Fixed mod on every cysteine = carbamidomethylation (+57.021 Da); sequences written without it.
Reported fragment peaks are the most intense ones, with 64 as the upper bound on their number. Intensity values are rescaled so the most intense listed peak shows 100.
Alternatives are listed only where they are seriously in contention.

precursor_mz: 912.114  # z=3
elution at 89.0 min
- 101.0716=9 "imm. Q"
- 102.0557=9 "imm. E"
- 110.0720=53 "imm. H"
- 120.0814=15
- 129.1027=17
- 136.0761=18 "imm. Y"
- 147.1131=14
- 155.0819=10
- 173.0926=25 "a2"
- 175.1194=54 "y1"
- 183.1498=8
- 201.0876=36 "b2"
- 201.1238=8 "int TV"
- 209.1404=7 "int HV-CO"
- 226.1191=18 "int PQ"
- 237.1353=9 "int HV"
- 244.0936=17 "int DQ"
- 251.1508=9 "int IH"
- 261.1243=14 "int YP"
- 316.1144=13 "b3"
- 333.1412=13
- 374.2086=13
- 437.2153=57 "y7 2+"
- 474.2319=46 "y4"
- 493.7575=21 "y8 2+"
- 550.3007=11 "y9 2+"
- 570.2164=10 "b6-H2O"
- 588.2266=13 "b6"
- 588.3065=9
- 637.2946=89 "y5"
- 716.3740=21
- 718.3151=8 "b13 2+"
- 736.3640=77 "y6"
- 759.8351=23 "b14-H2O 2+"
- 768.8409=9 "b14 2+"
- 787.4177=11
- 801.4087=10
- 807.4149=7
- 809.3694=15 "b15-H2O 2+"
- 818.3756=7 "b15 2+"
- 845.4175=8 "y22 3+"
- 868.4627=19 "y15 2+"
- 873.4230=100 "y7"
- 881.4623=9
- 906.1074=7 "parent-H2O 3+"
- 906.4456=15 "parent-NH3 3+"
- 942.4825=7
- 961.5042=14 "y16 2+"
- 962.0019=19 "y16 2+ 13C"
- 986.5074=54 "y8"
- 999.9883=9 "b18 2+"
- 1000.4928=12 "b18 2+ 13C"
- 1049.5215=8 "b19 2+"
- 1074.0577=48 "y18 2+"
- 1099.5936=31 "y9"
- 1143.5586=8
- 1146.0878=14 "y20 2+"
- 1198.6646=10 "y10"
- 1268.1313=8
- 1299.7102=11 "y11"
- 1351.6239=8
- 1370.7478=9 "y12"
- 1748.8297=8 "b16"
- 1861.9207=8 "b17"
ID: AEDQGSPQWHDLATVIIHVYPSDR, probability 0.99
Modified residues: none
Elemental formula: C121H180N34O39
Backbone bonds with an ion: 16 of 23
Protein match: Protocadherin Fat 2 (FAT2, Q9NYQ8)
Protein positions: 1632-1655
Taxon: Homo sapiens

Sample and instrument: Taxon: Homo sapiens. Conditions of this sample: material: bladder tissue; method: LC-MS/MS, Q Exactive HF. Protease: trypsin. Peptide fragmentation: HCD.